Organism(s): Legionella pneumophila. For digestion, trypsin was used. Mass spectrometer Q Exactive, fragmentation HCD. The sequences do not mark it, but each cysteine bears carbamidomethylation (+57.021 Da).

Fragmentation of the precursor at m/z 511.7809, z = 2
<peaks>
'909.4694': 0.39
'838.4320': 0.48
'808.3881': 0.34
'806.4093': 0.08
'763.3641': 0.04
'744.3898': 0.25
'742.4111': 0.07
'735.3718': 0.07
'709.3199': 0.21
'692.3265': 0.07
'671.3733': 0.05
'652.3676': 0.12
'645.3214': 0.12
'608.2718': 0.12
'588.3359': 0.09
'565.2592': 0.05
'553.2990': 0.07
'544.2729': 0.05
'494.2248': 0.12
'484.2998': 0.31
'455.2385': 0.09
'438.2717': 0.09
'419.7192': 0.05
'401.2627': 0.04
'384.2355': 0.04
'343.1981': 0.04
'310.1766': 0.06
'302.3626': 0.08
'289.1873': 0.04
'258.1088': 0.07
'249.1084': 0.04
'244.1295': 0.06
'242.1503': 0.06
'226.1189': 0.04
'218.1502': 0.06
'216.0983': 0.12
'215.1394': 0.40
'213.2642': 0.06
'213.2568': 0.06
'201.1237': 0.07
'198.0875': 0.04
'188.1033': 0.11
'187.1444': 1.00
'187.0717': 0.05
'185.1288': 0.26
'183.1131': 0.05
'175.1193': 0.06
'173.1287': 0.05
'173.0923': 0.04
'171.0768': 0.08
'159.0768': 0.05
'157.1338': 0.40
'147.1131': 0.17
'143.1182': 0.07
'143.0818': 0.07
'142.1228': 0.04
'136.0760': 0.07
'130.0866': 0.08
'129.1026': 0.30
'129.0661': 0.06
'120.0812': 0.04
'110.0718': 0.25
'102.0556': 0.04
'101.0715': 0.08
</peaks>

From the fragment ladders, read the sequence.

A neutral mass of 1021.547 Da follows from the precursor at m/z 511.7809 with charge 2+.

y ions in order from the C-terminus, measured from water plus a proton (19.018):
y1 147.1131: +128.0953 = K
y2 310.1766: +163.0635 = Y
y3 438.2717: +128.0951 = K
y4 553.2990: +115.0273 = D
y5 652.3676: +99.0686 = V
y 838.4320: +186.0644 = a gap consistent with W, or A + D, or E + G
y 909.4694: +71.0374 = A
Delta (MH+ - last y): 113.09 = L/I

b ladder from the N-terminus, baseline proton = 1.007:
b2 185.1288: +184.1215 = a gap consistent with A + L/I
b3 242.1503: +57.0215 = G

Given the precursor mass, the b ion at 242.1503 and the y ion at 652.3676 break bonds that are 129.04 apart: E

The matched peptide reads IAGEVDKYK and has a calculated mass of 1021.544 Da. The mass differences alone cannot distinguish L from I.

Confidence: 99%
Ion assignments: 838.4320 (y7+) | 157.1338 (a2+) | 909.4694 (y8+) | 129.1026 (y1-H2O+) | 185.1288 (b2+) | 147.1131 (y1+) | 652.3676 (y5+) | 455.2385 (y8++) | 438.2717 (y3+) | 130.0866 (y1-NH3+) | 553.2990 (y4+) | 136.0760 (immonium Y) | 258.1088 (int(AGE)) | 310.1766 (y2+) | 242.1503 (b3+) | 419.7192 (y7++) | 102.0556 (immonium E) | 343.1981 (int(VDK))